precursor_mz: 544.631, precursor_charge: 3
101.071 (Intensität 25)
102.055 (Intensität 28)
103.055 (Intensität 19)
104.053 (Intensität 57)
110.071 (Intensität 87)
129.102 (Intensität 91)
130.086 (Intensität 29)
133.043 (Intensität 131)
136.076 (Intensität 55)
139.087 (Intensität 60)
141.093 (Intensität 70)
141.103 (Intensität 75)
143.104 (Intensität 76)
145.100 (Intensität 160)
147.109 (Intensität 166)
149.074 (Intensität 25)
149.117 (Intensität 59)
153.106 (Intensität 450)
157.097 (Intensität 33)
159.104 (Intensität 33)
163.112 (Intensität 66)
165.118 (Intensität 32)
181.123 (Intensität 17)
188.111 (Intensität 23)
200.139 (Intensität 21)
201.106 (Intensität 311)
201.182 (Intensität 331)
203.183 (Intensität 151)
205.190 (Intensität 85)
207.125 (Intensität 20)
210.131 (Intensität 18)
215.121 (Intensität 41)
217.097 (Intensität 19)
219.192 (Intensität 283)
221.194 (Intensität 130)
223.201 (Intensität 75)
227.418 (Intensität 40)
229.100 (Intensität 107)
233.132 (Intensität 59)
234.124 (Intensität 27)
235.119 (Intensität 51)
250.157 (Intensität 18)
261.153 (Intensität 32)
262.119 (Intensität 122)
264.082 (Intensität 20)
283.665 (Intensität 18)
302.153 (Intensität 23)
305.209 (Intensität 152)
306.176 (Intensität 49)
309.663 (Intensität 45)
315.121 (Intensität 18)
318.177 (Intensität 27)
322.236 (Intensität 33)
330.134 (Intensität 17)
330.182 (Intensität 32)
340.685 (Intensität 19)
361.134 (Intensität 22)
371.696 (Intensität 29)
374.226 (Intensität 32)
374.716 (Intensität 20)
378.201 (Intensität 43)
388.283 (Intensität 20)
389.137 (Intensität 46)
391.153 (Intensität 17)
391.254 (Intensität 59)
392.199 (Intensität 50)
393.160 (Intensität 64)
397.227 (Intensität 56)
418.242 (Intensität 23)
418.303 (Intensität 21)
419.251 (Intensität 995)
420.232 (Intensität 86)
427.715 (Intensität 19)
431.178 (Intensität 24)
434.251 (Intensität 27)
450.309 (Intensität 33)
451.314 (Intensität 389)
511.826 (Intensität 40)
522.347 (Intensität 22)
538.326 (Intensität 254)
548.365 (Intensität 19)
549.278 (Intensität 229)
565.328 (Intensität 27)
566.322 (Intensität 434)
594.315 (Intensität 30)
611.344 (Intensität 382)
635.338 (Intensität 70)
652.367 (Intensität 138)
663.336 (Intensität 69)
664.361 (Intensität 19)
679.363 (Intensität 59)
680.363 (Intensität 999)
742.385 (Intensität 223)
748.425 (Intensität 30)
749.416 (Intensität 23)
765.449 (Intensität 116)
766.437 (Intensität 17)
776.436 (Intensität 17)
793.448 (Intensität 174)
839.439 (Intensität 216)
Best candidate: [+304.2054]-NFNLPMC[+57.0215]K[+304.2054] (confident, 99%)
Elemental formula: C58[13C]14H118N18[15N]2O18S2
Source protein: Succinyl-CoA:3-ketoacid-coenzyme A transferase (OXCT1, A0A452EB10)
Order not shown by the fragments: none
Matched peaks:
m/z 680.363: b3
m/z 419.251: b1
m/z 566.322: b2
m/z 451.314: y1
m/z 611.344: y2
m/z 201.106: int. PM-CO
m/z 538.326: a2
m/z 742.385: y3
m/z 839.439: y4
m/z 793.448: b4
m/z 305.209: cleaved tag
m/z 652.367: a3
m/z 133.043: immonium C(cam)
m/z 262.119: int. FN
m/z 765.449: a4
m/z 229.100: int. PM
m/z 663.336: b3-NH3
m/z 391.254: a1
m/z 104.053: immonium M
m/z 306.176: y2++
m/z 594.315: y2-NH3
m/z 371.696: y3++
m/z 234.124: int. FN-CO
m/z 318.177: y5+++

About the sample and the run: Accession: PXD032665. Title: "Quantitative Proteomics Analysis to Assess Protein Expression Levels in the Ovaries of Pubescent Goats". The sample was obtained from Capra hircus. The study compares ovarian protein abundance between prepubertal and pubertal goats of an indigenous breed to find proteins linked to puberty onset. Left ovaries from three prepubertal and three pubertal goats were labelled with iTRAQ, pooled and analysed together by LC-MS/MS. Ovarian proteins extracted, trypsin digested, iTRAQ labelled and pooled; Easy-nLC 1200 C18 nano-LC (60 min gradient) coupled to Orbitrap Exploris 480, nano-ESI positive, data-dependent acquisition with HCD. Recorded for this sample: strain: Anhui white goat; material: ovary; itraq mix: prepubertal and pubertal ovaries. Protease used: trypsin.